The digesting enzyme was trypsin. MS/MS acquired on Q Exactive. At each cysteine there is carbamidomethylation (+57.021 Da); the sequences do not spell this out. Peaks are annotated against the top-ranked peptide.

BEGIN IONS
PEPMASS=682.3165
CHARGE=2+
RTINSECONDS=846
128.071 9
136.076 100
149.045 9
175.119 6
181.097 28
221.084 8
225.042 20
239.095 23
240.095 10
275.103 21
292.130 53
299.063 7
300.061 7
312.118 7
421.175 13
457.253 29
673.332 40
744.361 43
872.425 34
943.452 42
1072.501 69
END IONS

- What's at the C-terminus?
  Arginine, R.

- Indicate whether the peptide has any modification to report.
  No, none.

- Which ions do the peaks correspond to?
  immonium Y = 136.076, y1 = 175.119, b2-NH3 = 275.103, b2 = 292.130, b3 = 421.175, y4 = 457.253, y6 = 673.332, y7 = 744.361, y8 = 872.425, y9 = 943.452, y10 = 1072.501

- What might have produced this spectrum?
  YQEAQASEGPQR
Conf.: 99%
Alternative assignments: none in contention

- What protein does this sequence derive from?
  Drebrin like (A0A8C0TRT8), residues 270 to 281 (shared; other genes: 4).

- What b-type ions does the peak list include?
  b2 and b3.

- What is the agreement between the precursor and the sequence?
  The calculated m/z is 682.3155, so the error is +1.5 ppm.